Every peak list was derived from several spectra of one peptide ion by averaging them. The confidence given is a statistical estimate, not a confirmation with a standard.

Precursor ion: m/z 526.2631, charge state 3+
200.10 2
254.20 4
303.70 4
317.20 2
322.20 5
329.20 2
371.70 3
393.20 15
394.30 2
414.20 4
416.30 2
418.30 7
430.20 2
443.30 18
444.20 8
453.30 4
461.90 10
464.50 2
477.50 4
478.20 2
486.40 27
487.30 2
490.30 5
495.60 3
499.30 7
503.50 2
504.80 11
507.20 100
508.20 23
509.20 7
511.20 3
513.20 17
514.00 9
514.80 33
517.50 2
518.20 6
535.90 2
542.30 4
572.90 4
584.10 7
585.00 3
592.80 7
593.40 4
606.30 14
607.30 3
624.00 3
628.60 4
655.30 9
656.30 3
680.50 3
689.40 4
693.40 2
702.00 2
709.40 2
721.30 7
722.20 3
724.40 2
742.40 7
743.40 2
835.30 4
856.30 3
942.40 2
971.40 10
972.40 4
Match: AKVDQLSNDVNAM[+15.9949]R (0.99)
Modifications: oxidation on M13 | From protein: Major outer membrane lipoprotein Lpp (lpp, P69776)
Fragment assignments:
200.10 2 b(2)
254.20 4 none
303.70 4 none
317.20 2 none
322.20 5 y(2)
329.20 2 none
371.70 3 b(7)²⁺
393.20 15 y(3)
394.30 2 y(3) isotope
414.20 4 b(4)
416.30 2 none
418.30 7 y(7)²⁺
430.20 2 none
443.30 18 none
444.20 8 none
453.30 4 none
461.90 10 y(8)²⁺
464.50 2 none
477.50 4 none
478.20 2 none
486.40 27 b(9)²⁺
487.30 2 none
490.30 5 none
495.60 3 none
499.30 7 none
503.50 2 none
504.80 11 none
507.20 100 y(4)
508.20 23 y(4) isotope
509.20 7 none
511.20 3 none
513.20 17 none
514.00 9 none
514.80 33 none
517.50 2 none
518.20 6 y(9)²⁺
535.90 2 b(10)²⁺
542.30 4 b(5)
572.90 4 none
584.10 7 none
585.00 3 none
592.80 7 b(11)²⁺
593.40 4 none
606.30 14 y(5)
607.30 3 y(5) isotope
624.00 3 none
628.60 4 none
655.30 9 b(6)
656.30 3 b(6) isotope
680.50 3 none
689.40 4 y(12)²⁺
693.40 2 none
702.00 2 none
709.40 2 none
721.30 7 y(6)
722.20 3 y(6) isotope
724.40 2 b(7)-H2O
742.40 7 b(7)
743.40 2 b(7) isotope
835.30 4 y(7)
856.30 3 none
942.40 2 none
971.40 10 b(9)
972.40 4 b(9) isotope

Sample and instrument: Sample organism: Escherichia coli. Peptide fragmentation: CID. Fragment tolerance: 0.5 m/z.